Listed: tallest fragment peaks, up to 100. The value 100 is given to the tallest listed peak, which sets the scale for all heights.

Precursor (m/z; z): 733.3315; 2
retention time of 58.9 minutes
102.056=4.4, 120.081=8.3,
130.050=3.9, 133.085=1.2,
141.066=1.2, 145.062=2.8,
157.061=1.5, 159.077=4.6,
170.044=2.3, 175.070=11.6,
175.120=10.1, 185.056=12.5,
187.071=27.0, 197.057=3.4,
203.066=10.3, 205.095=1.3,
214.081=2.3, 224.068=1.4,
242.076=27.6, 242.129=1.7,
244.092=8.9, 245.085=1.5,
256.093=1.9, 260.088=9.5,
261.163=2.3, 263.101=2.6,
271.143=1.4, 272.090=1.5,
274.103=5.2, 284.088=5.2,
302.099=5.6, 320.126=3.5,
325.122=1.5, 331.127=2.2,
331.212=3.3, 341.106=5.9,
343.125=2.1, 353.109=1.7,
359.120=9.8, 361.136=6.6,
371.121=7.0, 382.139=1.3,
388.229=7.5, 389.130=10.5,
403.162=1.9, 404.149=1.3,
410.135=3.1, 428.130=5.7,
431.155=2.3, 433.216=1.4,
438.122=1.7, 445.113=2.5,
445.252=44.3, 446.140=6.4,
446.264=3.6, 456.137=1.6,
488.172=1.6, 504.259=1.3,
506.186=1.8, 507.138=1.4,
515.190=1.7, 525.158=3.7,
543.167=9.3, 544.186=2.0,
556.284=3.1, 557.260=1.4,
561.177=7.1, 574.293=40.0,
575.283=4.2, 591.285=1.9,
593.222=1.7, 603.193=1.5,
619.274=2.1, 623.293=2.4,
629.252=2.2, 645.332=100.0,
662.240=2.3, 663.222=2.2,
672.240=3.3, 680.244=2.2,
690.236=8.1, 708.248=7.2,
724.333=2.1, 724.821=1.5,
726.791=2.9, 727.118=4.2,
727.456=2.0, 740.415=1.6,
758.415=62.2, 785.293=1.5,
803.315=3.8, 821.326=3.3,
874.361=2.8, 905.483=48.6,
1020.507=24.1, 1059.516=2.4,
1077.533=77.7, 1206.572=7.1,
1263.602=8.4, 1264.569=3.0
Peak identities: {"y1+ +R": 175.120, "y3+ +GV": 331.212, "y4+ +G": 388.229, "y5+ +G": 445.252, "y6+ +E": 574.293, "y7+ +A": 645.332, "y8+ +L": 758.415, "y9+ +F": 905.483, "y10+ +D": 1020.507, "y11+ +G": 1077.533, "y12+ +E": 1206.572, "y13+ +G": 1263.602, "b2+ +DS": 203.066, "b3+ +G": 260.088, "b4+ +E": 389.130, "b6+ +GD": 561.177, "b7+ +F": 708.248, "b8+ +L": 821.326, "y6-H2O+": 556.284, "y6-NH3+": 557.260, "y11-H2O+": 1059.516, "y13-H2O++": 623.293, "b2-H2O+": 185.056, "b3-H2O+": 242.076, "b4-H2O+": 371.121, "b6-H2O+": 543.167, "b7-H2O+": 690.236, "b8-H2O+": 803.315, "b9-H2O+": 874.361, "a2+": 175.070, "a4+": 361.136, "a7+": 680.244, "prec-H2O++": 724.333, "prec-NH3++": 724.821, "SG internal": 145.062, "GE-CO internal": 159.077, "GE internal": 187.071, "GEG internal": 244.092, "SGE-H2O internal": 256.093, "FL internal": 261.163, "DF internal": 263.101, "GGGV internal": 271.143, "SGE internal": 274.103, "EGD-H2O internal": 284.088, "EGD internal": 302.099, "GDF internal": 320.126, "SGEG internal": 331.127, "GEGD internal": 359.120, "E immonium": 102.056, "F immonium": 120.081}
Putative IDs:
- DSGEGDFLAEGGGVR: very strong
From protein: Fibrinogen alpha chain (FGA, P02671); Organism: Homo sapiens; Measured neutral mass: 1464.648 Da

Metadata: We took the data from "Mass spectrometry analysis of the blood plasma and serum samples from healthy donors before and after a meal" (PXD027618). The sample under study is from Homo sapiens. The sample: material: blood serum; clinical group: healthy; extract: endogenous peptides (below 10 kDa ultrafiltrate, C18 desalted). The analysis was done without digesting the sample with a protease. Source instrument: Q Exactive HF.